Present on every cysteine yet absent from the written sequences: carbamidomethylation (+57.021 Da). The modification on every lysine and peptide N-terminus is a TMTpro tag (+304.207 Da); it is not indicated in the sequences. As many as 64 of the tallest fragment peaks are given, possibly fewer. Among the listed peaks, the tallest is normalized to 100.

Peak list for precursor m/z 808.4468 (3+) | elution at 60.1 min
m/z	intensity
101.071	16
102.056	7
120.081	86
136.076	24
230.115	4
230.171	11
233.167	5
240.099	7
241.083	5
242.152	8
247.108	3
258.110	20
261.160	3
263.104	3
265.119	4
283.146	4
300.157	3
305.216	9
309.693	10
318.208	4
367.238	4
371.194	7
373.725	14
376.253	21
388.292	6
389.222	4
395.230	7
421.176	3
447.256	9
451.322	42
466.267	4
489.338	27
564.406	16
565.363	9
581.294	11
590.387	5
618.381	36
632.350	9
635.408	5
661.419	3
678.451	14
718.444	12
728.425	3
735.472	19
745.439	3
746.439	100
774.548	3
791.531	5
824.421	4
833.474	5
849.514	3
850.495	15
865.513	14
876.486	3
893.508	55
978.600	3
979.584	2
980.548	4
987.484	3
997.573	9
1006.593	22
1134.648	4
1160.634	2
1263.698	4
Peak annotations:
451.322 y_1
564.406 y_2
678.451 y_3
735.472 y_4
850.495 y_5
997.573 y_6
1160.634 y_7
376.253 b_1
489.338 b_2
618.381 b_3
746.439 b_4
893.508 b_5
1006.593 b_6
1134.648 b_7
1263.698 b_8
661.419 y_3-NH3
718.444 y_4-NH3
833.474 y_5-NH3
980.548 y_6-NH3
728.425 b_4-H2O
876.486 b_5-NH3
590.387 a_3
865.513 a_5
978.600 a_6
230.115 int(EQ-CO)
233.167 int(FL-CO)
240.099 int(EQ-H2O)
242.152 int(LQ)
258.110 int(EQ)
261.160 int(FL)
263.104 int(FD)
371.194 int(LEQ)
389.222 int(QFL)
421.176 int(QEY)
101.071 immonium Q
102.056 immonium E
120.081 immonium F
136.076 immonium Y
305.216 whole tag
Candidate: ALEQFLQEYFDGNLK, probability 99%
Theoretical neutral mass: 2422.3030 Da
Precursor error: +6.4 ppm
Backbone bonds with an ion: 14 of 14
Source protein: Protein disulfide-isomerase A3 (Pdia3, P27773)
Position in protein: 348-362
Protein's organism: Mus musculus
Observed mass: 2422.319 Da

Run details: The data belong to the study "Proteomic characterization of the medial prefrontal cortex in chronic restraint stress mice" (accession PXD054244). Material from Mus musculus was analysed. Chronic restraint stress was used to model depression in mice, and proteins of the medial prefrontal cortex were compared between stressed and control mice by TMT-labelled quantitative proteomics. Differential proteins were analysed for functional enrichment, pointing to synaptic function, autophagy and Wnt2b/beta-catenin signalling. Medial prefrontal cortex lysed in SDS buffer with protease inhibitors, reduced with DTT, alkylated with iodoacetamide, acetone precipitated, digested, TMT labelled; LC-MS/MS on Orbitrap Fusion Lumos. Recorded for this sample: material: medial prefrontal cortex. The proteins underwent trypsin digestion. Instrument of acquisition: Orbitrap Fusion Lumos.